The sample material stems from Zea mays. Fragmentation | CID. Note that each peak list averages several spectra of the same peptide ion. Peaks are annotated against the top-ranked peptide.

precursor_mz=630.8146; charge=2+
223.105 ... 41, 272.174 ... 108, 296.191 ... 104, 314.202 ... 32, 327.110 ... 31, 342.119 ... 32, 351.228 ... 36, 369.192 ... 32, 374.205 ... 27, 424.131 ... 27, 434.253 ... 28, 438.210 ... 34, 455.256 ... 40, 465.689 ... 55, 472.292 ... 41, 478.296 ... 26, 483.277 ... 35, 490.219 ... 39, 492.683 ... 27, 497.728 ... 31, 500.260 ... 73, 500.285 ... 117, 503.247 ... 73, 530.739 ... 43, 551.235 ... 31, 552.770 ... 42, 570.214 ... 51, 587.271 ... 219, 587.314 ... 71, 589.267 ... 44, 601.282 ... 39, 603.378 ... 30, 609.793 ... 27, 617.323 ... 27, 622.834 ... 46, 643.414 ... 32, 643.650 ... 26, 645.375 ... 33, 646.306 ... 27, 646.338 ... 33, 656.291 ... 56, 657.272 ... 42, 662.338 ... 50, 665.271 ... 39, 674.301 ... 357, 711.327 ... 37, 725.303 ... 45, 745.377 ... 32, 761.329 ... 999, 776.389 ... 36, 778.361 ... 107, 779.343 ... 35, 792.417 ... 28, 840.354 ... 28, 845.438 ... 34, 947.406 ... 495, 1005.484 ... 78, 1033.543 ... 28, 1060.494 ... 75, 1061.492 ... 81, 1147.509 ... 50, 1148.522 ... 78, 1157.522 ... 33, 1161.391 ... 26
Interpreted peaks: 490.219 [y_4], 587.271 [y_5], 674.301 [y_6], 761.329 [y_7], 947.406 [y_8], 1060.494 [y_9], 530.739 [y_9++], 1147.509 [y_10], 314.202 [b_3], 500.285 [b_4], 587.314 [b_5], 656.291 [y_6-H2O], 657.272 [y_6-NH3], 465.689 [y_8-NH3++], 296.191 [b_3-H2O], 472.292 [a_4], 342.119 [internal-PED], 1061.492 [y_9 isotope]
Sequences that fit:
  LSLWSSPEDAR [firm]
Modifications: none
Formula: C55H85N15O19
Monoisotopic mass: 1259.6146 Da
Intensity explained: 61%
Cleavages seen: 7 of 10